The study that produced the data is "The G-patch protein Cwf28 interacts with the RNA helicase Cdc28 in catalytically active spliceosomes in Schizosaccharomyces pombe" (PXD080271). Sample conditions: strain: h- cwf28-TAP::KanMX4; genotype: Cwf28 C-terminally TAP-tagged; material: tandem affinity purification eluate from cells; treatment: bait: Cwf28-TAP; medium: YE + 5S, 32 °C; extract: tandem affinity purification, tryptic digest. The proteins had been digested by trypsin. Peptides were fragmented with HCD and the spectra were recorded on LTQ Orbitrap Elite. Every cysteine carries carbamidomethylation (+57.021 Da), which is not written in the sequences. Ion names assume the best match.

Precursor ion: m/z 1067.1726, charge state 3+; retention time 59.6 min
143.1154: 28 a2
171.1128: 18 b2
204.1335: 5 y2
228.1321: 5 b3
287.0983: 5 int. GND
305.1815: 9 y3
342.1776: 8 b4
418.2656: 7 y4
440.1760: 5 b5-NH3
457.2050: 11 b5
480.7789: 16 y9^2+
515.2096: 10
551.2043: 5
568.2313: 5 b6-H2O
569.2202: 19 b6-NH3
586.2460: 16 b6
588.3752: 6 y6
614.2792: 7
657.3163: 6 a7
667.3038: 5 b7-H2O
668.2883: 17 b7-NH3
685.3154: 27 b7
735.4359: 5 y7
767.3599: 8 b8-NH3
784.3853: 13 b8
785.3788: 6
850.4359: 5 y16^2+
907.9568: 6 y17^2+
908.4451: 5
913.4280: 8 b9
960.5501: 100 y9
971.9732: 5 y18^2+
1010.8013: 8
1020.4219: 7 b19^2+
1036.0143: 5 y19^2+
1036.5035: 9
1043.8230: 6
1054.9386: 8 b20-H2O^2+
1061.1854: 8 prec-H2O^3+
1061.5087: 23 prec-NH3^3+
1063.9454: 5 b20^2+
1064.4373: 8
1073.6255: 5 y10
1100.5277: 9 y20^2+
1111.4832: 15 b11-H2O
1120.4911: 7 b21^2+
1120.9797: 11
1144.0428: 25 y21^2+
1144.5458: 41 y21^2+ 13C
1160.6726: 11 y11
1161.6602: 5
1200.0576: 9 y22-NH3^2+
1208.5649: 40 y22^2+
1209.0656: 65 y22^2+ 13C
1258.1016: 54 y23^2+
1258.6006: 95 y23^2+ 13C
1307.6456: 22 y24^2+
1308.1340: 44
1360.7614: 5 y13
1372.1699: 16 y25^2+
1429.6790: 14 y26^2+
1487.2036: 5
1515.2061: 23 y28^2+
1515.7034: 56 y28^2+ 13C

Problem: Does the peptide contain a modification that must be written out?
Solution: No, nothing to report.

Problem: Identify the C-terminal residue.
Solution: K = lysine.

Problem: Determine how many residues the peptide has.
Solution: The peptide is 30 residues long.

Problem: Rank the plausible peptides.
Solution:
  AVGNDEVVESEQQDSHDAESIPQFGLLTGK | confident

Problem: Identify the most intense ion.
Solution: m/z 960.5501 is y9: the last 9 residues (PQFGLLTGK), charge 1+.

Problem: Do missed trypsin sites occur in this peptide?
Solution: No, none.

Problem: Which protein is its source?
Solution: Pre-mRNA-splicing factor cwf26 (cwf26, O94417), residues 96 to 125.